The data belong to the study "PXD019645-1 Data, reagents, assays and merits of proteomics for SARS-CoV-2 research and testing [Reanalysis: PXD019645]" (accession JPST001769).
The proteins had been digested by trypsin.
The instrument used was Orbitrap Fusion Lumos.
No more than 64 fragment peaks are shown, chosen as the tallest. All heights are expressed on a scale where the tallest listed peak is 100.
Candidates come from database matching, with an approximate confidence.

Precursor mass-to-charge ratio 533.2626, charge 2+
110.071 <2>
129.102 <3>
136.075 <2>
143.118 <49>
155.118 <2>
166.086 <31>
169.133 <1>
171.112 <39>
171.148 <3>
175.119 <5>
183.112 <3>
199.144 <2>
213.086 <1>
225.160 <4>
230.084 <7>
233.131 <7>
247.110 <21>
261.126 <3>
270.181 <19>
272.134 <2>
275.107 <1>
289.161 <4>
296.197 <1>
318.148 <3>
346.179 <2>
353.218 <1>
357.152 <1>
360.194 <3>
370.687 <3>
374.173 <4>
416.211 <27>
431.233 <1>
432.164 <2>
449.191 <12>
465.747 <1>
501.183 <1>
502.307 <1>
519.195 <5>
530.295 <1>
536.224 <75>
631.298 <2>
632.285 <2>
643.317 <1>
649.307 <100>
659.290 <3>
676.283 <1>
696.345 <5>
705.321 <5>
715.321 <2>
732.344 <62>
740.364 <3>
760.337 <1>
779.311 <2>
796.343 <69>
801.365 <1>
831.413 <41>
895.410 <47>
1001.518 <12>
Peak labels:
ion	m/z
y1	175.119
y2	289.161
y3	449.191
y4	536.224
y5	649.307
y6	796.343
y7	895.410
b2	171.112
b3	270.181
b5	530.295
y2-NH3	272.134
y3-NH3	432.164
y4-NH3	519.195
y5-H2O	631.298
y5-NH3	632.285
y6-CH4SO	732.344
y6-NH3	779.311
y7-CH4SO	831.413
b4-CH4SO	353.218
a2	143.118
a5	502.307
int(VV-CO)	171.148
int(VV)	199.144
int(M[Oxidation]I-CO)	233.131
int(VM[Oxidation])	247.110
int(M[Oxidation]I)	261.126
int(VVM[Oxidation])	346.179
int(VM[Oxidation]I)	360.194
Rank 1: AVVM[Oxidation]ISC[Carbamidomethyl]NR, confident
Mods: oxidation on M4 and carbamidomethylation on C7
Molecular formula: C42H76N14O14S2
Bond coverage: 7 of 8
Precursor neutral mass: 1064.511 Da